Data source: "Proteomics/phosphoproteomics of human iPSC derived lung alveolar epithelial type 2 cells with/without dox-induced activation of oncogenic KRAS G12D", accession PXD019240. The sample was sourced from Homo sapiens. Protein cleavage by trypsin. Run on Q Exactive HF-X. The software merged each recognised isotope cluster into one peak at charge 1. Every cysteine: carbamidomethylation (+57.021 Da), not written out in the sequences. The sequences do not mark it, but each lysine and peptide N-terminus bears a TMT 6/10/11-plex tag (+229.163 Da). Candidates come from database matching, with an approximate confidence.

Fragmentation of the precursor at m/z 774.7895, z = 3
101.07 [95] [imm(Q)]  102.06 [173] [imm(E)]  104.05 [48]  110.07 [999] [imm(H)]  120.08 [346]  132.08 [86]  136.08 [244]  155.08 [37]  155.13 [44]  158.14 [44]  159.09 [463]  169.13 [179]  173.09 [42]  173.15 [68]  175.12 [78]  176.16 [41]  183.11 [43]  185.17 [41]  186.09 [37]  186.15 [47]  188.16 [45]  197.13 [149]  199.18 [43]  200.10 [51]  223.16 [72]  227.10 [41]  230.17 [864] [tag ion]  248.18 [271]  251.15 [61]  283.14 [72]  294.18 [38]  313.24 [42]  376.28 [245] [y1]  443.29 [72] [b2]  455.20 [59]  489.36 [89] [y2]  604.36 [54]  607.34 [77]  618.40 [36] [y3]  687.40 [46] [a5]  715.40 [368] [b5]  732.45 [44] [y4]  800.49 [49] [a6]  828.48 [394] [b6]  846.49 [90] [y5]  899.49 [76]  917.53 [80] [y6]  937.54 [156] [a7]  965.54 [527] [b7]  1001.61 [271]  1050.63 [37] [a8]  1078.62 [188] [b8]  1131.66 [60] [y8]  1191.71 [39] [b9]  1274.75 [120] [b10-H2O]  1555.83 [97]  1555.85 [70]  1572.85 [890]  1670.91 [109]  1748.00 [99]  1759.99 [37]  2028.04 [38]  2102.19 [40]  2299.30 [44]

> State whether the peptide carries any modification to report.
No modifications to list.

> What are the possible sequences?
NVSGQIHLITLANNELK [very high, 99%]